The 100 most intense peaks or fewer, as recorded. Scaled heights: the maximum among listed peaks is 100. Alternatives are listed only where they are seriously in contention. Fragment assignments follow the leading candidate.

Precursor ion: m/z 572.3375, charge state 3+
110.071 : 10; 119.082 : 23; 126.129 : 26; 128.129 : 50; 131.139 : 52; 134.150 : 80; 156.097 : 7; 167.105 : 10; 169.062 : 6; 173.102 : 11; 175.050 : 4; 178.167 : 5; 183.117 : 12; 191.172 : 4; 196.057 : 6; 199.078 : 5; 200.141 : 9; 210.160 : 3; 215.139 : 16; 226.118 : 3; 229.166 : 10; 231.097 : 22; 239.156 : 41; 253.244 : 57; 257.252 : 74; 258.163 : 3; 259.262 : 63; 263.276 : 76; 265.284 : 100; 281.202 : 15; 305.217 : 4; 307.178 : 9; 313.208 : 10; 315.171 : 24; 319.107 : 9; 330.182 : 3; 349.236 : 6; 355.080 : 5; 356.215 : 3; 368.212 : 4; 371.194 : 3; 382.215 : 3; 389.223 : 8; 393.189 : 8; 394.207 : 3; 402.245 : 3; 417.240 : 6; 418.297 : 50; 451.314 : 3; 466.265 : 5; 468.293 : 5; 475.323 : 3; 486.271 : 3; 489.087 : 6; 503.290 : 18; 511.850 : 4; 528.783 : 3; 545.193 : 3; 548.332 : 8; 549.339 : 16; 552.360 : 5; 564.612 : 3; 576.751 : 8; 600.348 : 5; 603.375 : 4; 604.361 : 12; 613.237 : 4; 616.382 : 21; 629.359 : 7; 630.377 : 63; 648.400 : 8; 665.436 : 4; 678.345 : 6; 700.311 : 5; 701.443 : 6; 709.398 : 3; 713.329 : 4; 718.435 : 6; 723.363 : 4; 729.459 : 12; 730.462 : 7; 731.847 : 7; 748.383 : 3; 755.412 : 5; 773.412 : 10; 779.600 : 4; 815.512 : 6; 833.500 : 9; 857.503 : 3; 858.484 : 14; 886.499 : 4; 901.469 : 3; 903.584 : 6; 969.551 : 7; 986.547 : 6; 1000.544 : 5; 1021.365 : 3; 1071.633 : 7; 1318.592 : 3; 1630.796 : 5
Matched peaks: 402.245 y3 +QVR; 503.290 y4 +T; 616.382 y5 +I; 418.297 b1 +(tmtpro)-L; 630.377 b3 +PD; 857.503 b5 +VQ; 986.547 b6 +E; 486.271 y4-NH3; 126.129 reporter ion; 128.129 reporter ion; 131.139 reporter ion; 134.150 reporter ion
Shortlist: {"(tmtpro)-LPDVQELITQVR": "99%"}
Formula: C70[13C]7H132N18[15N]2O23; Theoretical neutral mass: 1713.9950 Da; Explained intensity: 28%; Bonds covered: 7 of 11; Peptide ends: one end was not made by the enzyme; Order taken from the database: P2-D3, V4-Q5, Q10-R12

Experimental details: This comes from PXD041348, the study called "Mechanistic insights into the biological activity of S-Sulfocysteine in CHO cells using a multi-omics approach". Taxon: Cricetulus griseus. Sample conditions: run type: fraction series; strain: CHO-K1 GS; material: cells; extract: tryptic peptides, high pH reversed-phase fraction; fraction: fraction 3. Protease used: trypsin. What were the spectra measured on? timsTOF Pro.